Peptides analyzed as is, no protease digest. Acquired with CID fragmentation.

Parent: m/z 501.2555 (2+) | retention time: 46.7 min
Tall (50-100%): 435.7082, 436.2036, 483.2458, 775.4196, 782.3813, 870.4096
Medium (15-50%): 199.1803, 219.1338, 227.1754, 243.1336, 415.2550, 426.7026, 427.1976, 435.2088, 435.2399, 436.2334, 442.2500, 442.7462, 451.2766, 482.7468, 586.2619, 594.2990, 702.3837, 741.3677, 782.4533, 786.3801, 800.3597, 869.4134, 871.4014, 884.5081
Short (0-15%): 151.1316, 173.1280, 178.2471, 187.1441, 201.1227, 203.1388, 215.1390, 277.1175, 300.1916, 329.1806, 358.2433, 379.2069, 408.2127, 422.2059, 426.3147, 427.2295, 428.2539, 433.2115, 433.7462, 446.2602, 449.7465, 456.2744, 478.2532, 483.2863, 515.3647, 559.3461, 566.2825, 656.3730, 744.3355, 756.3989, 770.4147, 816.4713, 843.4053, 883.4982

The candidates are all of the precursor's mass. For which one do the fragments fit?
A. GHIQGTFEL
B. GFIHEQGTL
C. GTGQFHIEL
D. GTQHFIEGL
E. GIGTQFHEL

Candidate A.

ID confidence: 0.98
Fragment matches:
y(2)-18: 243.13
internal HIQ: 379.21
y(3): 408.21
b(8)-18^2+: 426.70
b(8)-17^2+: 427.20
b(8)^2+: 435.71
b(4): 436.23
y(5): 566.28
b(6): 594.30
b(7): 741.37
b(8): 870.41